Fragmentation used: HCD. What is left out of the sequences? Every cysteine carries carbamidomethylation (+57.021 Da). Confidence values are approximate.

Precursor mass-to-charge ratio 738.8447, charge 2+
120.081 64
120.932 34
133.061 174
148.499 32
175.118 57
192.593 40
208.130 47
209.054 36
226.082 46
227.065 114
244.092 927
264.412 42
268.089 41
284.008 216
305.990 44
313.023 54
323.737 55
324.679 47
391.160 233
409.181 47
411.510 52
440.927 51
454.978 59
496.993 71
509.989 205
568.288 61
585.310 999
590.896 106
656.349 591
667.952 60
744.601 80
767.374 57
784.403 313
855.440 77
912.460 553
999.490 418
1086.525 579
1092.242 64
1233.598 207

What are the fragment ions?
585.310: y5; 244.092: b2; 656.349: y6; 1086.525: y11; 912.460: y9; 999.490: y10; 784.403: y7; 391.160: b3; 1233.598: y12; 227.065: b2-NH3; 855.440: y8; 120.081: immonium F; 568.288: y5-NH3; 175.118: y1; 767.374: y7-NH3; 226.082: b2-H2O

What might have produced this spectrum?
1. DQFSSGAQAPNAQR (confidence 99%)